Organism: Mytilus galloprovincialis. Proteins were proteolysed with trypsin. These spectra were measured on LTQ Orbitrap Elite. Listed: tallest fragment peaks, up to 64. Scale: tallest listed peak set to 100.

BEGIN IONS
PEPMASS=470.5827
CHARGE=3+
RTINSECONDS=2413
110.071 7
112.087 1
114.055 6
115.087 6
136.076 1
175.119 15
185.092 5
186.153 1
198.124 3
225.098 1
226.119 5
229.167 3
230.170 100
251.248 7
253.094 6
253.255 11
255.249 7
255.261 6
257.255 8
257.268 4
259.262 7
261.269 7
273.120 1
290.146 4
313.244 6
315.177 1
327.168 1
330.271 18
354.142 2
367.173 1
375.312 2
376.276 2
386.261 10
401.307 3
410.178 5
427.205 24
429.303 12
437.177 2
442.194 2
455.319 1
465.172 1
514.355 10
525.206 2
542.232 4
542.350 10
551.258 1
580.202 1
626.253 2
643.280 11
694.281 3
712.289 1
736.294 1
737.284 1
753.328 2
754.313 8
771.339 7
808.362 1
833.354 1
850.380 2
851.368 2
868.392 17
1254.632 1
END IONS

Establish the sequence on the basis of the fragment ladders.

The precursor has m/z 470.5827 and charge 3+, which gives a neutral mass of 1408.726 Da.

Beginning at water plus a proton (19.018), read the y ions from the C-terminus:
y1 175.119: +156.101 = R
y2 290.146: +115.027 = D
y3 427.205: +137.059 = H
y4 542.232: +115.027 = D
y5 643.280: +101.048 = T
y6 771.339: +128.059 = Q
y7 868.392: +97.053 = P
Delta mass, final y ion to intact peptide (MH+): 541.34 = a gap, not read here

b series, read from the N-terminus, starting from a proton (1.007):
b1 114.055: +113.048 = A with the terminal +42.01
b2 185.092: +71.037 = A
b3 542.350: +357.258 = K(+229.16)

Calculated mass 1408.726 Da; matched peptide (ac)-AAK(tmt)PQTDHDR.

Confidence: 0.99
Fragment assignments:
110.071 → imm(H)
112.087 → imm(R-NH3)
114.055 → b1
175.119 → y1
185.092 → b2
230.170 → intact tag
273.120 → y2-NH3
290.146 → y2
327.168 → internal-PQT
354.142 → internal-TDH
410.178 → y3-NH3
427.205 → y3
442.194 → internal-PQTD
514.355 → a3
525.206 → y4-NH3
542.232 → y4
542.350 → b3
626.253 → y5-NH3
643.280 → y5
694.281 → internal-PQTDHD
753.328 → y6-H2O
754.313 → y6-NH3
771.339 → y6
850.380 → y7-H2O
851.368 → y7-NH3
868.392 → y7